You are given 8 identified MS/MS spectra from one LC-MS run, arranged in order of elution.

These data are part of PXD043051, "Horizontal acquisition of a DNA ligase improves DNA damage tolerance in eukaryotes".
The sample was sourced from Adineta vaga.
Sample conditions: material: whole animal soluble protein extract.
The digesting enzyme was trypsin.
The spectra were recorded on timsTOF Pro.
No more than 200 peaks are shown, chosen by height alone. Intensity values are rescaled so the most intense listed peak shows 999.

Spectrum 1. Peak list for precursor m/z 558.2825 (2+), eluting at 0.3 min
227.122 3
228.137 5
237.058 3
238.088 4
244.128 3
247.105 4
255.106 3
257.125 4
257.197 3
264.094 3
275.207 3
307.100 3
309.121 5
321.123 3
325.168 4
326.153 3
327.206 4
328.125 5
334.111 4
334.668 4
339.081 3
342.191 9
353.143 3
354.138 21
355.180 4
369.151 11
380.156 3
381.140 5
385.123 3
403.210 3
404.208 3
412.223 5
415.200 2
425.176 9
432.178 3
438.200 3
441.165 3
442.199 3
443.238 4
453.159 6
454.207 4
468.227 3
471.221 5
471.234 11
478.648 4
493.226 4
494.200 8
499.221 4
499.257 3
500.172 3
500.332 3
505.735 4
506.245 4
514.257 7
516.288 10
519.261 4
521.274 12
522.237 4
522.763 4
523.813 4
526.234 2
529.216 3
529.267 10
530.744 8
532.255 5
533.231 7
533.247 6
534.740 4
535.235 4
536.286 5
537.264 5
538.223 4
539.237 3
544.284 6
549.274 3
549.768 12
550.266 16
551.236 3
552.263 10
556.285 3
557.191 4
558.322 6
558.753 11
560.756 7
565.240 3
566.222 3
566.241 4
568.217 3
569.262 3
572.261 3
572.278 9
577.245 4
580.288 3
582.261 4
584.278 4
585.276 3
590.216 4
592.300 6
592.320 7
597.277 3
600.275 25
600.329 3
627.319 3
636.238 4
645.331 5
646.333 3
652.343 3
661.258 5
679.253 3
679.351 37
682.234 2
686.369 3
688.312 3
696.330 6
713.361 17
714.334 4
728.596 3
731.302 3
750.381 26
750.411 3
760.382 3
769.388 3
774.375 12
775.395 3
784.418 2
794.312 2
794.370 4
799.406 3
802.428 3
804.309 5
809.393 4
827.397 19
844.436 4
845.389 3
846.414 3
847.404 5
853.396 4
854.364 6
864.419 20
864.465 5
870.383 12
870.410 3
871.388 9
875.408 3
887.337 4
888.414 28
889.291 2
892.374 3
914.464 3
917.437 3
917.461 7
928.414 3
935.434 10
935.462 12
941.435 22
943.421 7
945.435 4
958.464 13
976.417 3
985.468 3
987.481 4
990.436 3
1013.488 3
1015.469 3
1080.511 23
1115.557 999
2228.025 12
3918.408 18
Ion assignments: y3 (403.210), y4 (516.288), y5 (645.331), y6 (774.375), y7 (888.414), y8++ (522.763), b3 (342.191), b4 (471.234), b5 (600.275), b6 (713.361), b7 (827.397), b8 (941.435), b8++ (471.221), y4-NH3 (499.257), y5-H2O (627.319), y7-H2O (870.410), y8-NH3++ (514.257), b3-NH3 (325.168), b4-NH3 (454.207), b5-H2O (582.261), b6-NH3 (696.330), b7-H2O (809.393), a4 (443.238), a5 (572.278), a7 (799.406), p-H2O++ (549.274), p-NH3++ (549.768), p (1115.557), y5 M+1 (646.333)
Leading candidate: ARNEELNNR
P(correct): 90%
Mods: none; Stretches of unproven order: none

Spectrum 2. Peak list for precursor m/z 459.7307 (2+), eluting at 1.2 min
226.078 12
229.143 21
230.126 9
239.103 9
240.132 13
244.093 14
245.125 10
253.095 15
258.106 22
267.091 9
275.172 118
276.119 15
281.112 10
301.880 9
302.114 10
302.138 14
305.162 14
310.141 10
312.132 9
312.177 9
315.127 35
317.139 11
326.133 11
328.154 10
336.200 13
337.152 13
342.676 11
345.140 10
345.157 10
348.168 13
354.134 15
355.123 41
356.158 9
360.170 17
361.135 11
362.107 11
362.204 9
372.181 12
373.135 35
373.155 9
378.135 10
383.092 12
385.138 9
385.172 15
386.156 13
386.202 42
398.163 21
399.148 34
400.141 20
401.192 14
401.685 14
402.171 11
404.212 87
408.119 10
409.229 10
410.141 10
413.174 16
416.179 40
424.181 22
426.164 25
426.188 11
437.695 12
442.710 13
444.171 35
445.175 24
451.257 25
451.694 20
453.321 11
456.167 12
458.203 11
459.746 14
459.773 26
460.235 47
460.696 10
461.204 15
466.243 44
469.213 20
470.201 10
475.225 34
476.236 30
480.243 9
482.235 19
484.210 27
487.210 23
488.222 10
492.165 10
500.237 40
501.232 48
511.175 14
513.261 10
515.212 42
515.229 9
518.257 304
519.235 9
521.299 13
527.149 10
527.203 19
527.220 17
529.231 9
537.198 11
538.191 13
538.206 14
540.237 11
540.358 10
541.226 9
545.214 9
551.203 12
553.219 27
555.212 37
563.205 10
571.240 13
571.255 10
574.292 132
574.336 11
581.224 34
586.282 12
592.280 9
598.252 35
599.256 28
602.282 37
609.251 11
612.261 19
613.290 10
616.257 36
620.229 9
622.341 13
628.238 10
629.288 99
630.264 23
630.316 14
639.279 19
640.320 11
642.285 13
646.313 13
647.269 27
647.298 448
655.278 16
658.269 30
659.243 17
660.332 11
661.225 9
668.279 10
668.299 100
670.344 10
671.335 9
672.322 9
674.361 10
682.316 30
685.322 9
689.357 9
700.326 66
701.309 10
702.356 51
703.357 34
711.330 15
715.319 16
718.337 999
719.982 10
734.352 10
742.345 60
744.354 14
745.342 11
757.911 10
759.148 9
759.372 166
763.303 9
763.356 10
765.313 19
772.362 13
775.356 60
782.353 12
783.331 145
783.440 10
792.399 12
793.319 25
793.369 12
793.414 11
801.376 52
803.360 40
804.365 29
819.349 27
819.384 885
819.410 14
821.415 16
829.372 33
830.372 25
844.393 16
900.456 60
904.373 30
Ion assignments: y3 (275.172), y4 (404.212), y5 (518.257), y6 (647.298), y7 (718.337), y8 (819.384), b7 (715.319), y4-H2O (386.202), y5-NH3 (501.232), y6-H2O (629.288), y7-H2O (700.326), y7-NH3 (701.309), y8-H2O (801.376), y8-H2O++ (401.192), y8-NH3++ (401.685), internal EN (244.093), internal EAG (258.106), internal ENE-H2O (355.123), internal ENE (373.135), internal TAEN (416.179), internal AENE (444.171)
Leading candidate: VTAENEAGK
P(correct): 99%
Mods: none; Stretches of unproven order: G8-K9

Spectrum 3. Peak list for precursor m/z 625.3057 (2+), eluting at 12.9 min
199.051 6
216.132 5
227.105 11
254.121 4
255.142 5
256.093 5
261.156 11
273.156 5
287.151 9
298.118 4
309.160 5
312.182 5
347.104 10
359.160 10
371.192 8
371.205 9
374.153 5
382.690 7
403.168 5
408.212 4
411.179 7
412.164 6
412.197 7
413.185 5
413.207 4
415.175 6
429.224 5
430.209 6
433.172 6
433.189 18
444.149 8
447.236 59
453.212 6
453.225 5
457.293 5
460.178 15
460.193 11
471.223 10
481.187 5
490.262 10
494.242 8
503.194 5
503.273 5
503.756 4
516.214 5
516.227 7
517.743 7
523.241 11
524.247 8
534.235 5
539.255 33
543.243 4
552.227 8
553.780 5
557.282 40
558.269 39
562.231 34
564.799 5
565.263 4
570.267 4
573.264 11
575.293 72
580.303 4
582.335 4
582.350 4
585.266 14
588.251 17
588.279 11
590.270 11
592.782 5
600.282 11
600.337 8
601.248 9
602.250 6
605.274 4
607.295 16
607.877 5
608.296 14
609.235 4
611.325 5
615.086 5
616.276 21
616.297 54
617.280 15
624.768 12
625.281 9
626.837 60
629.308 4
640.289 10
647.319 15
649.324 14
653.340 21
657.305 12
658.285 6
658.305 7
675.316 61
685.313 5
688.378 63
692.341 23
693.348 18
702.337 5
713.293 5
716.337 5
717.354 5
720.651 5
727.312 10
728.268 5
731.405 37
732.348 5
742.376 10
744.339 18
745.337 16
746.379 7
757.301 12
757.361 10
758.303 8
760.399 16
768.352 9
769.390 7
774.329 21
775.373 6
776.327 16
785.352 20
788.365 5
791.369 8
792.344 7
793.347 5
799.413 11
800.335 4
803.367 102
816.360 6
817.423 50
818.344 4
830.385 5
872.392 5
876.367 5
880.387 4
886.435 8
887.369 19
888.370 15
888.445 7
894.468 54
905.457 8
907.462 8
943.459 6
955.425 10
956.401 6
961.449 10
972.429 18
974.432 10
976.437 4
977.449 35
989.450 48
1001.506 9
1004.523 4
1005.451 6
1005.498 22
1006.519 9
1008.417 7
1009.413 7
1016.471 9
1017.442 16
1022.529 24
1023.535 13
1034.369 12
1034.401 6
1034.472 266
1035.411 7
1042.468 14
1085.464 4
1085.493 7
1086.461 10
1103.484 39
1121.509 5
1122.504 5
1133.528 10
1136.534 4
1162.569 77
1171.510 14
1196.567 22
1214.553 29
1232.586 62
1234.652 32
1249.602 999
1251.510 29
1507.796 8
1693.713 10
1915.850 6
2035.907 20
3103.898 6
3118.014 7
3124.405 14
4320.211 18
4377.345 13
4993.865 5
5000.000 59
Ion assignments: y2 (261.156), y3 (447.236), y4 (575.293), y5 (688.378), y6 (817.423), y7 (977.449), y8 (1034.472), y8++ (517.743), y9 (1162.569), b2 (216.132), b3 (273.156), b4 (433.189), b5 (562.231), b6 (675.316), b7 (803.367), b8 (989.450), b9 (1103.484), y3-H2O (429.224), y3-NH3 (430.209), y4-H2O (557.282), y4-NH3 (558.269), y6-H2O (799.413), y8-H2O (1016.471), y8-NH3 (1017.442), b3-H2O (255.142), b4-H2O (415.175), b6-H2O (657.305), b6-NH3 (658.285), b8-NH3 (972.429), b9-H2O (1085.493), b9-NH3 (1086.461), b9-H2O++ (543.243), a5 (534.235), a6 (647.319), a7 (775.373), p-H2O++ (616.297), p (1249.602), internal GC(cam)E (347.104), internal EIQ (371.192), b6-H2O M+1 (658.305)
Leading candidate: SKGC(cam)EIQWNK
P(correct): 99%
Mods: carbamidomethylation on C4; Stretches of unproven order: none

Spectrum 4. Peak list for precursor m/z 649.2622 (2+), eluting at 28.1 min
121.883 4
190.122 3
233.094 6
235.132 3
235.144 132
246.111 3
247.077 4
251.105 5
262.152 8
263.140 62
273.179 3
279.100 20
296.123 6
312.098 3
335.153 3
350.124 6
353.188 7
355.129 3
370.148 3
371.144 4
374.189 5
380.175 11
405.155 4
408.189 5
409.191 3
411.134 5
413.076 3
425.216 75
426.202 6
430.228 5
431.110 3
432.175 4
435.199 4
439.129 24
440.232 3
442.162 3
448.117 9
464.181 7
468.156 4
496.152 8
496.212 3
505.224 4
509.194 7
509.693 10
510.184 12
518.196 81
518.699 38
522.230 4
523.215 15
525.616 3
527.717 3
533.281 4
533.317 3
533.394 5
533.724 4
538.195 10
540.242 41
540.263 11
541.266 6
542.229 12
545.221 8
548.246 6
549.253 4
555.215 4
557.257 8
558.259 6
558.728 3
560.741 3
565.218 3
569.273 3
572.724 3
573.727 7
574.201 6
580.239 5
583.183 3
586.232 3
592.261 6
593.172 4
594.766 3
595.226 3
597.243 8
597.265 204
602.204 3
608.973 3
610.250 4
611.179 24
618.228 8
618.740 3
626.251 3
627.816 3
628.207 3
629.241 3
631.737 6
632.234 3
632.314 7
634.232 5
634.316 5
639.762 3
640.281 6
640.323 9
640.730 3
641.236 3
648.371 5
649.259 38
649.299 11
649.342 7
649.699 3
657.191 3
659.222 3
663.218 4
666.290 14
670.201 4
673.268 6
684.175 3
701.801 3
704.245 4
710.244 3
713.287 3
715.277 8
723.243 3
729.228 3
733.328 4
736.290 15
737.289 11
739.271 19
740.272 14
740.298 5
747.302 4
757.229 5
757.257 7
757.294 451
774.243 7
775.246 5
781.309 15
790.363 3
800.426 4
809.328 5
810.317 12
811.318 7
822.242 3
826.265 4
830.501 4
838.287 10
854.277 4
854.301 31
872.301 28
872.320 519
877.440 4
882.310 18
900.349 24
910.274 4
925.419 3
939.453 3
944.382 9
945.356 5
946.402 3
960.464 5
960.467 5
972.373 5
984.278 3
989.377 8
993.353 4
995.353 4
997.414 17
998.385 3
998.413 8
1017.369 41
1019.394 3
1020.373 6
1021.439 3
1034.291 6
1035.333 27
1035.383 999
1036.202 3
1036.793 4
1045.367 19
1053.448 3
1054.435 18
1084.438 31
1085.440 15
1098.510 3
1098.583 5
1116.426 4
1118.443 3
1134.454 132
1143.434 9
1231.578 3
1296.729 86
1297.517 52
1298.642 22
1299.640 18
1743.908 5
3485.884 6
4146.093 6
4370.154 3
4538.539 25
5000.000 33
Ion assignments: y2 (262.152), y3 (425.216), y4 (540.242), y5 (597.265), y6 (757.294), y7 (872.320), y8 (1035.383), y8++ (518.196), y9 (1134.454), b2 (263.140), b3 (426.202), y4-H2O (522.230), y5-NH3 (580.239), y6-H2O++ (370.148), y8-H2O (1017.369), y8-H2O++ (509.194), y9-H2O++ (558.728), b3-H2O (408.189), b4-H2O (523.215), a2 (235.144), p++ (649.259), p (1297.517), internal YS-H2O (233.094), internal YS (251.105), internal YD (279.100), internal YDC(cam) (439.129), internal DC(cam)GD (448.117), internal YDC(cam)G (496.152), internal VYDC(cam) (538.195), b3-H2O M+1 (409.191), y8++ M+1 (518.699)
Leading candidate: YVYDC(cam)GDYSR
P(correct): 99%
Mods: carbamidomethylation on C5; Stretches of unproven order: S9-R10

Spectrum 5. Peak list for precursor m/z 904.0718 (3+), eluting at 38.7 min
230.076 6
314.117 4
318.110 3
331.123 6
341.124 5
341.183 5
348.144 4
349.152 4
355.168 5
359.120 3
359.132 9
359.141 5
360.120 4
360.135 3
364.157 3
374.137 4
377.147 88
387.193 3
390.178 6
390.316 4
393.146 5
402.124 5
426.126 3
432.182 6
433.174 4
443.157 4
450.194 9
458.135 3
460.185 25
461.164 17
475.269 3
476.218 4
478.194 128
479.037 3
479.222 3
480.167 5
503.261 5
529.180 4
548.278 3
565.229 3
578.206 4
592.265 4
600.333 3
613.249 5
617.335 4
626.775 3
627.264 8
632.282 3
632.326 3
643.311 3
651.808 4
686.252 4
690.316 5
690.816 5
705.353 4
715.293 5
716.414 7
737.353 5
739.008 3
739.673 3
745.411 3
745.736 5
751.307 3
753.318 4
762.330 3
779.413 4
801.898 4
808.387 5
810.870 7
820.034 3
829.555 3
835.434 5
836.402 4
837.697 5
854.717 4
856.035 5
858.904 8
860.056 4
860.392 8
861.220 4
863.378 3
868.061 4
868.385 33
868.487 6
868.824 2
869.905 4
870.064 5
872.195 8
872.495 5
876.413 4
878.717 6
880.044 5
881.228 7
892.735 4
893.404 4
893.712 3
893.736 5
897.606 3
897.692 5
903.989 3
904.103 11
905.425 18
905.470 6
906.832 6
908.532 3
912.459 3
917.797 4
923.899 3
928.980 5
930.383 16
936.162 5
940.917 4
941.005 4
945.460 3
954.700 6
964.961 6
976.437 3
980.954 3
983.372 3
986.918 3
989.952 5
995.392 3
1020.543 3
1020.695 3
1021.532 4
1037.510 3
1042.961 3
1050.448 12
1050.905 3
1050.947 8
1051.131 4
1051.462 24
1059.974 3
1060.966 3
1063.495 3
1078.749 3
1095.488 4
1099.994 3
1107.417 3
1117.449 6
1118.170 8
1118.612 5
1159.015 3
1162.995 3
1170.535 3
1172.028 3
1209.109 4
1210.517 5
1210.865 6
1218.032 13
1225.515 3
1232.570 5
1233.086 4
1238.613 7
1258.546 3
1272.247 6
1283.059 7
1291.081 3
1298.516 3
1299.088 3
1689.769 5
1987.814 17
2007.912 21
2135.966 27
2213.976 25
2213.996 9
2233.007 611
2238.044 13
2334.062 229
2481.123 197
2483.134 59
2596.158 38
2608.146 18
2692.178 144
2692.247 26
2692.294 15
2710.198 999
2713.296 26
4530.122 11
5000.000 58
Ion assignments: y4 (565.229), y5 (751.307), y10++ (690.316), y15 (2007.912), y16 (2135.966), y17 (2233.007), y18 (2334.062), y19 (2481.123), y20 (2596.158), b2 (230.076), b3 (377.147), b4 (478.194), b14++ (858.904), b19++ (1218.032), y3-H2O (387.193), y16-NH3++ (1059.974), y18-NH3++ (1159.015), y19-NH3++ (1232.570), b3-H2O (359.132), b3-NH3 (360.120), b4-H2O (460.185), b4-NH3 (461.164), p (2710.198), internal PQEEE (613.249), b3-H2O M+1 (360.135), y10++ M+1 (690.816)
Leading candidate: NDFTPQEEEQIKKENEWC(cam)EEK
P(correct): 90%
Mods: carbamidomethylation on C18; Stretches of unproven order: E7-I11, K12-E14, N15-E16, C18-E19, E20-K21

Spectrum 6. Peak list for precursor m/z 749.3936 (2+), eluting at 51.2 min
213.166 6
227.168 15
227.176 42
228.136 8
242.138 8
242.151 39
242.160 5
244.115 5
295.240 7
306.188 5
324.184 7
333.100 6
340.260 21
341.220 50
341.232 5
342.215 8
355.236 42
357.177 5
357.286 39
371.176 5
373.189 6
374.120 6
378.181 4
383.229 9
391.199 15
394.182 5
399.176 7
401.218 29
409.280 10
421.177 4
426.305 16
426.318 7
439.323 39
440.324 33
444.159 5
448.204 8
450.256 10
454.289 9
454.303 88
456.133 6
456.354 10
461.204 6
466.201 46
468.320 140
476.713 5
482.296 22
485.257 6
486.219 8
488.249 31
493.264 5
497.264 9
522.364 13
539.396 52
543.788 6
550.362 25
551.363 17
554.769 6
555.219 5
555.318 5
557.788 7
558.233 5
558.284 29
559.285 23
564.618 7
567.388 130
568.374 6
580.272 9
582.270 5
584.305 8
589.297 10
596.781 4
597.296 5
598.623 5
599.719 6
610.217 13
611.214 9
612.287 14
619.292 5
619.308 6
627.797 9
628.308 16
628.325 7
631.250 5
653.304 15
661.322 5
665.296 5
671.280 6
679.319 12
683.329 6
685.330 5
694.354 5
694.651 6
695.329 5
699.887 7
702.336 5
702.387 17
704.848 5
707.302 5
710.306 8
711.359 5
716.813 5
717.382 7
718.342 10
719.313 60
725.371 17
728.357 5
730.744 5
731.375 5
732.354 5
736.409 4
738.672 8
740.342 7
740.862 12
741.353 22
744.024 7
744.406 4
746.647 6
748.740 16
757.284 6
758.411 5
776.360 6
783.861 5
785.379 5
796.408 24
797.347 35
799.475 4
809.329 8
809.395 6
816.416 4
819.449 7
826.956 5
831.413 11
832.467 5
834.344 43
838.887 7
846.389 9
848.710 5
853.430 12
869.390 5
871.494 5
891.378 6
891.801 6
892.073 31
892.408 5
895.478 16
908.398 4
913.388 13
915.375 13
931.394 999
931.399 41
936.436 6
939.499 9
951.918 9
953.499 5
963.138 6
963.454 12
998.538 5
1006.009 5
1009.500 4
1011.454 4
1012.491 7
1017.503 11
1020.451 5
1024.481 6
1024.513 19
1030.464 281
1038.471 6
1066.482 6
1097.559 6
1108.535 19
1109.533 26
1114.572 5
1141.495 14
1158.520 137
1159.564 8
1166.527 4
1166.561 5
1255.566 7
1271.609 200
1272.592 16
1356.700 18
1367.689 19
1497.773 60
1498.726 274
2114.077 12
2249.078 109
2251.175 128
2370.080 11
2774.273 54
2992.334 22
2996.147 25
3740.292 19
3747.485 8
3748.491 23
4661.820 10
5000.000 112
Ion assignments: y3 (401.218), y4 (488.249), y6 (719.313), y7 (834.344), y8 (931.394), y8++ (466.201), y9 (1030.464), y10 (1158.520), y11 (1271.609), b2 (227.176), b3 (340.260), b4 (468.320), b5 (567.388), b8 (939.499), b10 (1097.559), y8-H2O (913.388), y10-NH3 (1141.495), y11-NH3++ (627.797), b5-NH3 (550.362), a4 (440.324), a5 (539.396), p (1497.773), internal QV (228.136), internal IQ (242.151), internal IQV (341.220), internal IIQ (355.236), internal PDC(cam)A (444.159), internal IIQV (454.303), b5-NH3 M+1 (551.363)
Leading candidate: IIIQVPDC(cam)ASPER
P(correct): 99%
Mods: carbamidomethylation on C8; Stretches of unproven order: P11-R13

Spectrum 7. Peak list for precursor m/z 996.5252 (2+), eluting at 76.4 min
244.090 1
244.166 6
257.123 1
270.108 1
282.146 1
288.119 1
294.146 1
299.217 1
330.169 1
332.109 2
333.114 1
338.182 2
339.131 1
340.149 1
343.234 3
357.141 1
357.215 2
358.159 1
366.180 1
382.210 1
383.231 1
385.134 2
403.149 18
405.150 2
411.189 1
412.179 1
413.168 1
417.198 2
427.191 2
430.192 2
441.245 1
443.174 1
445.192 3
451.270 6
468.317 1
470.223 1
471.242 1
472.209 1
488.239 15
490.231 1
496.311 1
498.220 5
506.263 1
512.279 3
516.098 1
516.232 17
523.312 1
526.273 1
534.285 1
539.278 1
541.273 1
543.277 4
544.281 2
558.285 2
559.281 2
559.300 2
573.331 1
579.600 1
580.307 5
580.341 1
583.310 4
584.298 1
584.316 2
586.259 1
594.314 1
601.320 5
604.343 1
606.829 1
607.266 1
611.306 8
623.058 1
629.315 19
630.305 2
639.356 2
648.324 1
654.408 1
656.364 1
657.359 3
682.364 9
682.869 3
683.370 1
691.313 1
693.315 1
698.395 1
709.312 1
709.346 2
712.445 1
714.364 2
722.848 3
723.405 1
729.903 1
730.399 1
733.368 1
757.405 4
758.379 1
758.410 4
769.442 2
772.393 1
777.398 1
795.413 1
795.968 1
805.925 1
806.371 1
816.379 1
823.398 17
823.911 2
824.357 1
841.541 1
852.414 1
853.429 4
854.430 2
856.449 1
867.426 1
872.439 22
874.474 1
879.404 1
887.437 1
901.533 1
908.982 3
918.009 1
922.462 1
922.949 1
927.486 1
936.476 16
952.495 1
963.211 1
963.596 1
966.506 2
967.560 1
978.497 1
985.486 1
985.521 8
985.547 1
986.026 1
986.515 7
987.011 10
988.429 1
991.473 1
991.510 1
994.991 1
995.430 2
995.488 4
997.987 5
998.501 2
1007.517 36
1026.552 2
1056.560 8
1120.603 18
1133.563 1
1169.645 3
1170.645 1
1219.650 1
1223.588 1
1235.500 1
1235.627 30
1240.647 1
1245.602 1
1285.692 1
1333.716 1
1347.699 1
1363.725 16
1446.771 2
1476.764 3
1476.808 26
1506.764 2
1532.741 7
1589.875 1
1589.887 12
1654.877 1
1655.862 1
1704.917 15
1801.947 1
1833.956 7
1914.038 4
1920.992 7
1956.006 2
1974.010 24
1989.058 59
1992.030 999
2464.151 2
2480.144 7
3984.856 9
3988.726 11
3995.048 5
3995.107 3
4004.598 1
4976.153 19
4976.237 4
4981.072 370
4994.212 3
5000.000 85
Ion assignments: y2 (338.182), y3 (451.270), y4 (580.307), y5 (709.346), y6 (823.398), y7 (936.476), y8 (1007.517), y9 (1120.603), y10 (1235.627), y11 (1363.725), y11++ (682.364), y12 (1476.808), y13 (1589.887), y14 (1704.917), y15 (1833.956), y16 (1920.992), b3 (288.119), b4 (403.149), b5 (516.232), b6 (629.315), b7 (757.405), b8 (872.439), b9 (985.521), b10 (1056.560), b11 (1169.645), y6-NH3 (806.371), y12-H2O++ (729.903), y12-NH3++ (730.399), y16-NH3++ (952.495), b3-H2O (270.108), b4-H2O (385.134), b5-H2O (498.220), b6-H2O (611.306), a5 (488.239), a6 (601.320), p (1992.030), y11++ M+1 (682.869), y11++ M+2 (683.370), b7 M+1 (758.410), b11 M+1 (1170.645)
Leading candidate: ASEDILKDIALNEELYR
P(correct): 90%
Mods: none; Stretches of unproven order: Y16-R17

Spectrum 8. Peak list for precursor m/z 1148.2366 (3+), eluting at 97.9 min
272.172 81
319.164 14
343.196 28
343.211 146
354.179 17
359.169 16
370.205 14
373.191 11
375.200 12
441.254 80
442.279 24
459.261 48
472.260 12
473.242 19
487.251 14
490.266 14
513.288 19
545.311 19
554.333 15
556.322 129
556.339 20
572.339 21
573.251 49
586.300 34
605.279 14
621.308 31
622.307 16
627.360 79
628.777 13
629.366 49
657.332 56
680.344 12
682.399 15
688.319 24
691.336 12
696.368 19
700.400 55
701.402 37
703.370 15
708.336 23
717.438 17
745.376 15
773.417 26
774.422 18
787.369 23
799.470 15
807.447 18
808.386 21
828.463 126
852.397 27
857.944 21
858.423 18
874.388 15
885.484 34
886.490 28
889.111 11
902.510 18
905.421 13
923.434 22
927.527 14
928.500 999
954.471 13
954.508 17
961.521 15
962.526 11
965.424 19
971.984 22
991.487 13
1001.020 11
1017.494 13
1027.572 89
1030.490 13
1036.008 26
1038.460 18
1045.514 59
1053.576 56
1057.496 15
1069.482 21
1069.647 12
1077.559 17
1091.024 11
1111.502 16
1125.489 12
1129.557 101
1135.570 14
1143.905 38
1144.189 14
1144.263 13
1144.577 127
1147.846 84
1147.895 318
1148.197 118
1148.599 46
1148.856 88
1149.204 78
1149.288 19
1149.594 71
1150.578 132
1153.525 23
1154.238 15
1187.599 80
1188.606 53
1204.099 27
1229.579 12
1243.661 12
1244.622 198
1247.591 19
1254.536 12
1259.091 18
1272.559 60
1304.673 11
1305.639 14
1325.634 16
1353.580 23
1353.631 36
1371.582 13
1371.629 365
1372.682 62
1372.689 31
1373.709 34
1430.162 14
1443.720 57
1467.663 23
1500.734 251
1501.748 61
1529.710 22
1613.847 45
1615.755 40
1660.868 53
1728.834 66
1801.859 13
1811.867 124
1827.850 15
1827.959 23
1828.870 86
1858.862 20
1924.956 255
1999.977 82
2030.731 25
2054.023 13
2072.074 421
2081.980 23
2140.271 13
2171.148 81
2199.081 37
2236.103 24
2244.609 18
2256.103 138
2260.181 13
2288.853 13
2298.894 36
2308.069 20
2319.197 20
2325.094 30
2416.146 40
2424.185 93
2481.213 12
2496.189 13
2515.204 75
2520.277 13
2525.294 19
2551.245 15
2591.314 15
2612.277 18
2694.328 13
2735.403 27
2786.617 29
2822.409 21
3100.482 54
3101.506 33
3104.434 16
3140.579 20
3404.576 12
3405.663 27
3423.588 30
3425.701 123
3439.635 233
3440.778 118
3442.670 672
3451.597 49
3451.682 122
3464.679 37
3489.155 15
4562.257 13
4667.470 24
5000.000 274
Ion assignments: y2 (272.172), y3 (343.211), y4 (442.279), y5 (556.322), y6 (627.360), y9 (928.500), y10 (1027.572), y11 (1187.599), y12 (1244.622), y13 (1372.682), y14 (1443.720), y15 (1500.734), y17++ (857.944), y18 (1827.959), y20 (2072.074), y21 (2171.148), y24 (2520.277), y25 (2591.314), y28 (2822.409), b4 (490.266), b5 (621.308), b6 (708.336), b8 (852.397), b9 (923.434), b10 (1038.460), b11 (1125.489), b12 (1272.559), b13 (1371.629), b15 (1615.755), b16 (1728.834), b19 (1999.977), b21 (2199.081), b22 (2256.103), b23 (2416.146), b24 (2515.204), b25 (2612.277), b30 (3100.482), y21-NH3++ (1077.559), b3-H2O (359.169), b4-H2O (472.260), b4-NH3 (473.242), b9-H2O (905.421), b12-H2O (1254.536), b13-H2O (1353.631), b17-H2O (1811.867), b18-H2O (1924.956), b20-NH3 (2054.023), a6 (680.344), internal TIGA (343.196), internal PGFA (373.191), internal PFLT (459.261), internal PGFANV (586.300), internal PFLTIG (629.366), b5 M+1 (622.307), y11 M+1 (1188.606), y15 M+1 (1501.748), b30 M+1 (3101.506)
Leading candidate: QFTLMSGSADSFVPFLTIGAQGC(cam)VPGFANVAPR
P(correct): 98%
Mods: carbamidomethylation on C23; Stretches of unproven order: Q1-L4, G7-S8, P14-F15, T17-I18, G26-F27, P32-R33